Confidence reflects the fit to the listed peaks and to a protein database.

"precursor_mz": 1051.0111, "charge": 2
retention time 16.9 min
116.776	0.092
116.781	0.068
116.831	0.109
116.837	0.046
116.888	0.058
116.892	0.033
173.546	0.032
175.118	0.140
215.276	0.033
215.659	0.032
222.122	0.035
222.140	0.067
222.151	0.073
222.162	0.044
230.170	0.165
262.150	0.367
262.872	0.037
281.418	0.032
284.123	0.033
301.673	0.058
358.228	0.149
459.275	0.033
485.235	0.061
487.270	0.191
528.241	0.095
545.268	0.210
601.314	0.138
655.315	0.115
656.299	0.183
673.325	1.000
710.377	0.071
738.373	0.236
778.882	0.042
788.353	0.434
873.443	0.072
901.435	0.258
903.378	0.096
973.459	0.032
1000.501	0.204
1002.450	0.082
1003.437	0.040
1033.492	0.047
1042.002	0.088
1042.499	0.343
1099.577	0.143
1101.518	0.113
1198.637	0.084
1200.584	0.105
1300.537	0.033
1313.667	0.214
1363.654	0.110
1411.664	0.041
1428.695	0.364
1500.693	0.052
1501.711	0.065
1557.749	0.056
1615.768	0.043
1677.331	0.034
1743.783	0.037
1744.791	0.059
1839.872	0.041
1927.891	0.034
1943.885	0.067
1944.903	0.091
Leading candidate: (tmt)-QENHYVVVDDQPGESR (confident)
Mods: a TMT 6/10/11-plex tag on the N-terminus | Backbone bonds with an ion: 13 of 15
Identified fragments: 175.118 is y1 | 230.170 is cleaved tag | 262.150 is y2 | 284.123 is internal-PGE | 358.228 is b1 | 459.275 is a2 | 487.270 is b2 | 528.241 is y5-17 | 545.268 is y5 | 601.314 is b3 | 655.315 is y6-18 | 656.299 is y6-17 | 673.325 is y6 | 710.377 is a4 | 738.373 is b4 | 778.882 is b11^2+ | 788.353 is y7 | 873.443 is a5 | 901.435 is b5 | 903.378 is y8 | 1000.501 is b6 | 1002.450 is y9 | 1042.002 is precursor-18^2+ | 1042.499 is precursor-17^2+ | 1099.577 is b7 | 1101.518 is y10 | 1198.637 is b8 | 1200.584 is y11 | 1313.667 is b9 | 1363.654 is y12 | 1411.664 is b10-17 | 1428.695 is b10 | 1500.693 is y13 | 1743.783 is y15 | 1744.791 is y15 iso1 | 1839.872 is b14

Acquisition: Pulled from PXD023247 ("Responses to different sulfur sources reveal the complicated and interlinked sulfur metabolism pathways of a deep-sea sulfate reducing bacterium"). Species sampled: Oceanidesulfovibrio marinus. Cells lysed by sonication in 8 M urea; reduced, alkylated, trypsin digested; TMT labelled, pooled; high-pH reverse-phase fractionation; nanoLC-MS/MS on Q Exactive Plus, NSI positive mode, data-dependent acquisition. Sample details: run type: fraction series; strain: CS1; material: cells. Peptides were produced with trypsin as the protease. For these measurements the instrument was Q Exactive Plus and fragmentation was done by HCD.